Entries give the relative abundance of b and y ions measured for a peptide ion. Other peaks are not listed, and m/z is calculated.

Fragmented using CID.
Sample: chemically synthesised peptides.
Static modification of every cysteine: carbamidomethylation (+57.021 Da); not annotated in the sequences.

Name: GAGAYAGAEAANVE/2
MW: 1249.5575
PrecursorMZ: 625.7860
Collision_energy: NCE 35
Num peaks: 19
186.087 48 b3
247.129 190 y2
257.124 79 b4
361.172 222 y3
420.188 238 b5
432.209 174 y4
491.225 270 b6
503.246 301 y5
548.246 79 b7
632.289 32 y6
703.326 63 y7
748.326 412 b9
760.347 254 y8
819.363 317 b10
831.384 317 y9
890.400 618 b11
994.448 174 y10
1004.443 761 b12
1103.512 999 b13

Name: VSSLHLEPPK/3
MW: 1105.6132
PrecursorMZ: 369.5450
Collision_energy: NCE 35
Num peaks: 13
147.113 20 y1
187.108 60 b2
262.645 10 b5^2+
292.176 20 y5^2+
341.218 70 y3
360.706 90 y6^2+
417.248 20 y7^2+
460.764 579 y8^2+
470.261 20 y4
480.761 50 b9^2+
504.280 999 y9^2+
524.283 20 b5
583.345 10 y5

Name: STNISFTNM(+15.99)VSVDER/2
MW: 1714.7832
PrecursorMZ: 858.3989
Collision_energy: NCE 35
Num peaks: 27
303.130 80 b3
304.162 290 y2
416.214 180 b4
419.188 440 y3
503.246 110 b5
518.257 190 y4
605.289 889 y5
607.280 40 y10^2+
650.314 120 b6
704.357 350 y6
707.338 120 y12^2+
751.362 140 b7
764.359 170 y13^2+
814.883 100 y14^2+
851.393 160 y7
865.405 10 b8
965.436 380 y8
1012.440 120 b9
1066.483 629 y9
1111.509 310 b10
1198.541 120 b11
1213.552 549 y10
1297.609 250 b12
1300.584 999 y11
1412.636 100 b13
1413.668 120 y12
1541.679 80 b14

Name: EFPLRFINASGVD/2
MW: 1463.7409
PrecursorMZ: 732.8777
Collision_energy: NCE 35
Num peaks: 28
233.113 20 y2
277.118 20 b2
290.135 30 y3
374.171 20 b3
377.167 100 y4
448.204 60 y5
452.258 20 b7^2+
487.255 20 b4
544.798 50 b9^2+
546.296 10 y10^2+
562.247 190 y6
588.314 60 b10^2+
594.822 609 y11^2+
616.825 300 b11^2+
643.356 130 b5
666.359 999 b12^2+
668.356 60 y12^2+
675.331 80 y7
790.425 50 b6
822.399 50 y8
903.509 330 b7
978.500 60 y9
1017.552 130 b8
1088.589 190 b9
1091.584 10 y10
1175.621 140 b10
1188.637 100 y11
1232.642 100 b11

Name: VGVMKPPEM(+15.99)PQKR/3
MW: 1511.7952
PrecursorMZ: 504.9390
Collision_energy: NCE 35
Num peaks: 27
157.097 50 b2
175.119 80 y1
256.166 80 b3
264.666 20 y4^2+
306.681 80 b6^2+
338.184 200 y5^2+
387.206 30 b4
402.705 20 y6^2+
419.728 20 b8^2+
431.272 50 y3
451.232 70 y7^2+
493.246 240 b9^2+
499.758 100 y8^2+
515.301 10 b5
528.325 110 y4
541.772 20 b10^2+
563.805 340 y9^2+
605.802 40 b11^2+
629.326 500 y10^2+
669.849 20 b12^2+
675.361 130 y5
678.860 310 y11^2+
707.371 999 y12^2+
709.407 10 b7
838.449 80 b8
901.456 10 y7
998.509 60 y8

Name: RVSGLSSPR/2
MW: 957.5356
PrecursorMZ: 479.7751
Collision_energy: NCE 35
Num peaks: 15
175.119 250 y1
256.177 107 b2
272.172 214 y2
343.209 36 b3
359.204 71 y3
400.230 107 b4
446.236 143 y4
513.314 250 b5
559.320 71 y5
600.346 250 b6
616.341 143 y6
687.378 999 b7
703.373 571 y7
784.431 143 b8
802.442 714 y8

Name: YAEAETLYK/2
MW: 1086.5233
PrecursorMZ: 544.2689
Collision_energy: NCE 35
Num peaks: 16
235.108 619 b2
310.176 130 y2
364.150 230 b3
423.260 60 y3
427.219 20 y7^2+
435.187 120 b4
462.737 10 y8^2+
524.308 230 y4
564.230 50 b5
653.350 330 y5
665.278 20 b6
724.388 769 y6
778.362 50 b7
853.430 999 y7
924.467 280 y8
941.425 60 b8

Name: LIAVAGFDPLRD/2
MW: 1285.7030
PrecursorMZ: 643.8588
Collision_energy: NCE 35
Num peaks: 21
227.175 110 b2
290.146 30 y2
298.213 220 b3
397.281 170 b4
445.722 30 y8^2+
468.318 270 b5
495.256 30 y9^2+
500.283 340 y4
525.340 110 b6
530.775 130 y10^2+
577.340 190 b11^2+
587.317 20 y11^2+
615.310 300 y5
672.408 140 b7
762.378 230 y6
787.435 200 b8
819.400 999 y7
890.437 849 y8
989.505 180 y9
997.572 50 b10
1060.542 340 y10

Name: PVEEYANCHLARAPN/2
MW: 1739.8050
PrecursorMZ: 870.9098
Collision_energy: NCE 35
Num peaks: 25
455.214 60 b4
457.252 30 y4
526.756 10 y9^2+
528.289 60 y5
618.277 10 b5
641.373 40 y6
689.314 20 b6
708.328 20 y12^2+
720.838 150 b12^2+
756.357 220 b13^2+
772.849 40 y13^2+
778.432 999 y7
803.357 110 b7
804.883 330 b14^2+
822.383 150 y14^2+
938.463 120 y8
1052.505 40 y9
1100.447 100 b9
1123.542 40 y10
1213.531 50 b10
1284.568 50 b11
1286.606 130 y11
1415.648 10 y12
1440.669 20 b12
1511.706 40 b13

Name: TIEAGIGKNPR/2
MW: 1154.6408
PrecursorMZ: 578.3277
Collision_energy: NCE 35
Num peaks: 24
175.119 63 y1
215.139 252 b2
272.172 189 y2
342.711 53 y6^2+
344.182 168 b3
371.222 137 y7^2+
386.215 379 y3
406.741 652 y8^2+
415.219 105 b4
442.745 53 b9^2+
471.262 957 y9^2+
472.240 410 b5
514.310 315 y4
527.804 137 y10^2+
571.331 999 y5
585.324 42 b6
642.346 32 b7
684.415 242 y6
741.437 810 y7
770.441 53 b8
812.474 599 y8
884.484 126 b9
941.516 725 y9
981.536 21 b10